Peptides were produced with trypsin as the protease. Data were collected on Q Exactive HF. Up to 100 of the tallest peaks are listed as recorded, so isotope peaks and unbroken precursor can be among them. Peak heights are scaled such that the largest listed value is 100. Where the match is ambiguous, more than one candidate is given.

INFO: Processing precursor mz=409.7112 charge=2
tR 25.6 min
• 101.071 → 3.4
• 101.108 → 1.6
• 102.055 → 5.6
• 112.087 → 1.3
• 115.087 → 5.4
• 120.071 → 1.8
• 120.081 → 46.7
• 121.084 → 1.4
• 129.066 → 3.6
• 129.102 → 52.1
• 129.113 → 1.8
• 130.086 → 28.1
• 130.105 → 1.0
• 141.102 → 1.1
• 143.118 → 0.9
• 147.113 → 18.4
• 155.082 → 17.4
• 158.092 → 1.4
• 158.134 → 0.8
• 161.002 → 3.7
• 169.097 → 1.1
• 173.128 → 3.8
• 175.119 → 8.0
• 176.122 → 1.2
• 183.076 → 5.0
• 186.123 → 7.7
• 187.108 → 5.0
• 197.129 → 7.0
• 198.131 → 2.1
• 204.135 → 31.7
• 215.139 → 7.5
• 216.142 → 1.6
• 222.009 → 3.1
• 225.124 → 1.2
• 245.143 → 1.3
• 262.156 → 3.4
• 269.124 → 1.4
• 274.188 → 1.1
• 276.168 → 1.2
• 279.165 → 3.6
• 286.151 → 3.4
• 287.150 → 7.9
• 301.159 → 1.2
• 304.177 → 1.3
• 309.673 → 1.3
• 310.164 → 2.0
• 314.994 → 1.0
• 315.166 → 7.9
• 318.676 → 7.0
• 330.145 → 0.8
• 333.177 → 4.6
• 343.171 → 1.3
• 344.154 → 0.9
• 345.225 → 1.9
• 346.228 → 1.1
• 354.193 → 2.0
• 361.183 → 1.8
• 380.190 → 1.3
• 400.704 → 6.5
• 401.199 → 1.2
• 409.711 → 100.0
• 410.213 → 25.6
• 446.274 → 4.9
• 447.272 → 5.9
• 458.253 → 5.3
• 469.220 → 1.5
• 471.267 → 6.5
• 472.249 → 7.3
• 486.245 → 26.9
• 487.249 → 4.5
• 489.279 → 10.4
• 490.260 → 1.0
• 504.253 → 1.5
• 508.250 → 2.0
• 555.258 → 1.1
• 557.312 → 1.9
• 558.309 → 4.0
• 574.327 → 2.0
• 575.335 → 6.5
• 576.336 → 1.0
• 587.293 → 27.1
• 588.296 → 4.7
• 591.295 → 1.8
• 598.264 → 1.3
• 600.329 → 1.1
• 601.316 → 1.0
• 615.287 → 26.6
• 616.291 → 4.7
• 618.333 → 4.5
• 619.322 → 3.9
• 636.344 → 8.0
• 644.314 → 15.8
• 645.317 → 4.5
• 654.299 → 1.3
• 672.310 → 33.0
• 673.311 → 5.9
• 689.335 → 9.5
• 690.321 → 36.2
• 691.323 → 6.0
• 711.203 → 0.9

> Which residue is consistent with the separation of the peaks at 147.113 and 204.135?
The gap amounts to 57.022; the matching residue is glycine (G) at residue mass 57.021.

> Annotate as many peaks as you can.
immonium Q = 101.071 | immonium K = 101.108 | immonium E = 102.055 | immonium R-17 = 112.087 | immonium F = 120.081 | immonium F M+1 = 121.084 | y1-18 = 129.102 | immonium R = 129.113 | y1-17 = 130.086 | y1-18 M+1 = 130.105 | y1 = 147.113 | a2 = 155.082 | b2 = 183.076 | y2-18 = 186.123 | y2-17 = 187.108 | y2 = 204.135 | y4^2 = 245.143 | internal RE = 286.151 | internal FR = 304.177 | y5-18^2 = 309.673 | y5-17^2 = 310.164 | y3-18 = 315.166 | y5^2 = 318.676 | b3 = 330.145 | y3 = 333.177 | internal REG = 343.171 | y6^2 = 354.193 | precursor-18^2 = 400.704 | precursor-17^2 = 401.199 | precursor^2 = 409.711 | precursor^2 M+1 = 410.213 | a4 = 458.253 | b4-17 = 469.220 | y4-18 = 471.267 | y4-17 = 472.249 | b4 = 486.245 | b4 M+1 = 487.249 | y4 = 489.279 | internal AFRE = 504.253 | a5 = 587.293 | a5 M+1 = 588.296 | b5-17 = 598.264 | b5 = 615.287 | b5 M+1 = 616.291 | y5-18 = 618.333 | y5-17 = 619.322 | y5 = 636.344 | a6 = 644.314 | a6 M+1 = 645.317 | b6-18 = 654.299 | b6 = 672.310 | b6 M+1 = 673.311

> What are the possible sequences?
(pyro)-QAFREGK
Certainty: secure

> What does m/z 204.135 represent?
The ion y2 accounts for m/z 204.135: the last 2 residues (GK), charge 1+.

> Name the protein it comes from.
Dipeptidase 1 (DPEP1, P16444), residues 127 to 133.

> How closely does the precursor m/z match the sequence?
By calculation the m/z is 409.7114, which means an error of -0.5 ppm.

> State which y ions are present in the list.
y1, y2, y3, y4, y5 and y6.